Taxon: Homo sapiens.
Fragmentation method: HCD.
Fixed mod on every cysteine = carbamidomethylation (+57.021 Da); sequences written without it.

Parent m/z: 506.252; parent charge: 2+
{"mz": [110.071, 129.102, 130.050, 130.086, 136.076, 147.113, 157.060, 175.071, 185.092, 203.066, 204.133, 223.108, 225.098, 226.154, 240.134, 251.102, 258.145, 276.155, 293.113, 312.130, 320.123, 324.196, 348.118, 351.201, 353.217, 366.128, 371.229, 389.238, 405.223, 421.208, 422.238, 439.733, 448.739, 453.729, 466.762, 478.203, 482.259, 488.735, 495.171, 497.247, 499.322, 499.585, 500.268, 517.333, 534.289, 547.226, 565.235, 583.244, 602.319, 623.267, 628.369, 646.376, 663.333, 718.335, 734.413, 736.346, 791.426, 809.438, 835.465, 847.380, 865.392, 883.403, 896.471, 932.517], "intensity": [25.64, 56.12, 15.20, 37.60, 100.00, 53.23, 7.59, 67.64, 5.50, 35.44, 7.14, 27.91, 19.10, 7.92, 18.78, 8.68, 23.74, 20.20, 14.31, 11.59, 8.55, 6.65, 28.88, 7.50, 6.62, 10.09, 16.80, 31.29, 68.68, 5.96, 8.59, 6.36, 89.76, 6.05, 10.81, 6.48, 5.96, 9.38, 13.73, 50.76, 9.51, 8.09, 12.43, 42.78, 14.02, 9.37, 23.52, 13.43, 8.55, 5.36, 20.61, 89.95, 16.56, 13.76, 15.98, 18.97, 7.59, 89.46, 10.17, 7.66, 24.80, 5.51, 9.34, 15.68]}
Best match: DSYEKLEK (very high, 99%)
Molecular formula: C44H70N10O17
Intensity explained: 78%
Protein match: Cyclin-dependent kinase 14 (CDK14, O94921)
Observed mass: 1010.489 Da
Residues whose order the peaks leave open: none
Fragment annotation:
y1	147.113
y2	276.155
y3	389.238
y4	517.333
y5	646.376
y6	809.438
y6^2	405.223
y7	896.471
y7^2	448.739
b2	203.066
b3	366.128
b4	495.171
b5	623.267
b6	736.346
b7	865.392
y1-18	129.102
y1-17	130.086
y2-18	258.145
y3-18	371.229
y4-18	499.322
y5-18	628.369
y6-18	791.426
y7-18^2	439.733
b3-18	348.118
b6-18	718.335
b7-18	847.380
a2	175.071
precursor-18^2	497.247
int(SY-28)	223.108
int(SY)	251.102
int(YE)	293.113
int(YEK)	421.208
int(EKLE)	500.268
int(YEKL)	534.289
imm(Y)	136.076